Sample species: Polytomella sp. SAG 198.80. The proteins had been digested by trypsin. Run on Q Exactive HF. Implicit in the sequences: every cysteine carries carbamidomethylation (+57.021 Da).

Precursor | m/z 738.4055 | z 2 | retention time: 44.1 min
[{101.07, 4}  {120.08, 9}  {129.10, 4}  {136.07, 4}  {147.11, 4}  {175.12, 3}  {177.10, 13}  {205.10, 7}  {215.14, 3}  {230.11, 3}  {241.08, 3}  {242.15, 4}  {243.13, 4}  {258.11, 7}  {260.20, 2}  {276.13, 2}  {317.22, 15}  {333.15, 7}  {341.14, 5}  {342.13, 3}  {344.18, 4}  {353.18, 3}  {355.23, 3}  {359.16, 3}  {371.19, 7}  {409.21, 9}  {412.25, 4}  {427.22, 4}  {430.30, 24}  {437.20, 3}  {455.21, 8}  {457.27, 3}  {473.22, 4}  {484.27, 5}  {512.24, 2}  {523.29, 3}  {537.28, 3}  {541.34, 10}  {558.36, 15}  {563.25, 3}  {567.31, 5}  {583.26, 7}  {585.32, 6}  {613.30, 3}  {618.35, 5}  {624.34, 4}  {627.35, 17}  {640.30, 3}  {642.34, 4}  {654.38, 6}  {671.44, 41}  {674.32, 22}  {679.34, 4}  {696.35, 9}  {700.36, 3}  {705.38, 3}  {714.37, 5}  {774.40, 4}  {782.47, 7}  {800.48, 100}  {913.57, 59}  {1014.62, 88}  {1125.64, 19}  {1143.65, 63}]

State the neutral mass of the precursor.
First m/z − 1.00728, then × 2: 1474.796 Da.

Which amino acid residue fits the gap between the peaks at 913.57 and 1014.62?
The residue matching the gap of 101.05 is threonine (T), residue mass 101.05.

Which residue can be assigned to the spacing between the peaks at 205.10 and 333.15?
With a residue mass of 128.06, glutamine (Q) matches the gap of 128.05.

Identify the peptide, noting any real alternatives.
- GFQETIELQIGLK (secure)

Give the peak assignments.
y1: 147.11
y2: 260.20
y3: 317.22
y4: 430.30
y5: 558.36
y6: 671.44
y7: 800.48
y8: 913.57
y9: 1014.62
y10: 1143.65
b2: 205.10
b3: 333.15
b5: 563.25
y1-H2O: 129.10
y5-NH3: 541.34
y7-H2O: 782.47
y10-H2O: 1125.64
y11-H2O²⁺: 627.35
a2: 177.10
TI internal: 215.14
QE-CO internal: 230.11
LQ internal: 242.15
IE internal: 243.13
QE internal: 258.11
FQ internal: 276.13
QET-H2O internal: 341.14
ETI internal: 344.18
ELQ-H2O internal: 353.18
LQI internal: 355.23
QET internal: 359.16
ELQ internal: 371.19
LQIG internal: 412.25
ETIE internal: 473.22
IELQ internal: 484.27
immonium Q: 101.07
immonium F: 120.08

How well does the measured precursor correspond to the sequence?
Theoretical m/z = 738.4088, thus error = -4.5 ppm.

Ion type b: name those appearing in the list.
b2, b3 and b5.

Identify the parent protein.
Ribosomal protein (PPAR00522_LOCUS2490, A0A7S0ULK5, Polytomella parva), residues 26 to 38.